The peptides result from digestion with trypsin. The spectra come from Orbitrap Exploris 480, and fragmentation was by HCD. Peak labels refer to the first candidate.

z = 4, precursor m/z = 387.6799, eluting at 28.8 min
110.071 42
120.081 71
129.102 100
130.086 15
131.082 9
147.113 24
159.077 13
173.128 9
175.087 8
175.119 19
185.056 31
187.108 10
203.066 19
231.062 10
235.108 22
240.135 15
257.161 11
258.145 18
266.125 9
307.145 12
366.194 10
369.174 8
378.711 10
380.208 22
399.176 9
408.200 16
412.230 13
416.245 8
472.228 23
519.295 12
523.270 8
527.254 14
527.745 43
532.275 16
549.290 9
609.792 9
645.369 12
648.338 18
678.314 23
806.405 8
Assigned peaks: {"y1": 147.113, "y3": 412.230, "y4": 549.290, "y6(2+)": 408.200, "y8(2+)": 472.228, "y10(2+)": 609.792, "y1-H2O": 129.102, "y1-NH3": 130.086, "y2-H2O": 257.161, "y2-NH3": 258.145, "y9-H2O(2+)": 527.254, "y9-NH3(2+)": 527.745, "a2": 187.108, "int(DD-CO)": 203.066, "int(DD)": 231.062, "int(HQ)": 266.125, "Imm-H": 110.071, "Imm-F": 120.081}
Sequences that fit: {"VDDFQGAHEHHQK": "99%"}
Formula: C66H94N22O22 | Calculated monoisotopic mass: 1546.6913 Da | Error: -0.5 ppm | Backbone bonds with an ion: 6 of 12 | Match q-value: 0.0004 | Observed mass: 1546.690 Da | Specificity: one end was not made by the enzyme